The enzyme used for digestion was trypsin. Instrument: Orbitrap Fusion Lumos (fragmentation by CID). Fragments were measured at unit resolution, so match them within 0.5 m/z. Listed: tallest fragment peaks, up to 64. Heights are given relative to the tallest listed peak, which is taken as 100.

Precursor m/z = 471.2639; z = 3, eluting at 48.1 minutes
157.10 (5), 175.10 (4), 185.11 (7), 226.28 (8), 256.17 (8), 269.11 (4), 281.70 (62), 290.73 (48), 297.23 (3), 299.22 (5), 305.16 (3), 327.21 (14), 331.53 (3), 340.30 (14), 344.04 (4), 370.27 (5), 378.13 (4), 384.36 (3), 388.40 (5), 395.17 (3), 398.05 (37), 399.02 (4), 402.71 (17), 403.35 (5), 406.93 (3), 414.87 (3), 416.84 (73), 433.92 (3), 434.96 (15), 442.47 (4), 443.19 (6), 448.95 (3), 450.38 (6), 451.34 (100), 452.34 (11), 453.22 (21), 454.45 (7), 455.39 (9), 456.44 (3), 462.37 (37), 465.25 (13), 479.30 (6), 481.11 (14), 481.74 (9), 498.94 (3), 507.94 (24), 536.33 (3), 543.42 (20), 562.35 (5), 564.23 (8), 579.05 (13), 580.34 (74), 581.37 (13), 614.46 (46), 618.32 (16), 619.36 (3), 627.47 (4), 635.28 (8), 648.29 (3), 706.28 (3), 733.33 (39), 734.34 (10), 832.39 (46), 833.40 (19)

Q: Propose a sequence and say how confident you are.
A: ALAAAGYDVEK(+304.21) [99%]

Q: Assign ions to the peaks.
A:
  157.10 a2
  185.11 b2
  256.17 b3
  290.73 y2(2+)
  327.21 b4
  340.30 y3(2+)
  416.84 b9(2+)
  451.34 y1
  452.34 y1 iso1
  465.25 parent-H2O(3+)
  479.30 y5(2+)
  481.11 b10(2+)
  507.94 y6(2+)
  543.42 y7(2+)
  562.35 y2-H2O
  579.05 y8(2+)
  580.34 y2
  581.37 y2 iso1
  614.46 y9(2+)
  618.32 b7
  619.36 b7 iso1
  733.33 b8
  734.34 b8 iso1
  832.39 b9
  833.40 b9 iso1

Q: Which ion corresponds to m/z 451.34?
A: At m/z 451.34: y1, corresponding to the last residue (K), charge 1+.